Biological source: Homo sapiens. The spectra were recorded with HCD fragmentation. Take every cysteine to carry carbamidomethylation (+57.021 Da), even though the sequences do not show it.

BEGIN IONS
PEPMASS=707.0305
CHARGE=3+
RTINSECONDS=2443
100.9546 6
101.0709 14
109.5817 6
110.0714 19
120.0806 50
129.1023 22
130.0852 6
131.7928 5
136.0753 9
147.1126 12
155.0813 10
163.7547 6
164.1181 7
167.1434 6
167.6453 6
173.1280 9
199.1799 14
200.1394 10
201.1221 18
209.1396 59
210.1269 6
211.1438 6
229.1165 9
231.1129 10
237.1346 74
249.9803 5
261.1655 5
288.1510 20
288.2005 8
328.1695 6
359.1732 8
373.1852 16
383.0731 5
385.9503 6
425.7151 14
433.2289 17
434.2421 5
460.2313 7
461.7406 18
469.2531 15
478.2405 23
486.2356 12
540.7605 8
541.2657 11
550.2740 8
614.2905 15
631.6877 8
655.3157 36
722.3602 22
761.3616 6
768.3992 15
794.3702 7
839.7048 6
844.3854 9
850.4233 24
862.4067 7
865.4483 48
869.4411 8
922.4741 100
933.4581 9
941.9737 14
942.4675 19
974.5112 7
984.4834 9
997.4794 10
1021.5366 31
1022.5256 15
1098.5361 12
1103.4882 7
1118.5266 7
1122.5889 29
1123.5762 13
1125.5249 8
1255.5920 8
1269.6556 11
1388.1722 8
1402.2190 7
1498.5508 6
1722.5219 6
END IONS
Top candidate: HVPGSPFQFTVGPLGEGGAHK
Reliability: 99%
Molecular formula: C97H143N27O27
Calculated mass: 2118.0647 Da
Error: +2.4 ppm
Intensity explained: 73%
Bond coverage: 13 of 20
Marked peaks: 101.0709 (imm(Q)), 110.0714 (imm(H)), 120.0806 (imm(F)), 129.1023 (y1-H2O), 130.0852 (y1-NH3), 147.1126 (y1), 155.0813 (internal PG), 173.1280 (internal TV-CO), 201.1221 (internal TV), 209.1396 (a2), 211.1438 (internal PL), 237.1346 (b2), 288.1510 (b6++), 373.1852 (internal PFQ), 425.7151 (b8++), 433.2289 (y9++), 460.2313 (b5-H2O), 461.7406 (y10++), 469.2531 (y5), 478.2405 (b5), 486.2356 (internal PGSPF), 540.7605 (b10-H2O++), 541.2657 (b10-H2O++ M+1), 614.2905 (internal PGSPFQ), 655.3157 (y7), 722.3602 (b7), 768.3992 (y8), 850.4233 (b8), 865.4483 (y9), 922.4741 (y10), 933.4581 (y19-NH3++), 941.9737 (y19++), 942.4675 (y19++ M+1), 997.4794 (b9), 1021.5366 (y11), 1098.5361 (b10), 1122.5889 (y12), 1269.6556 (y13)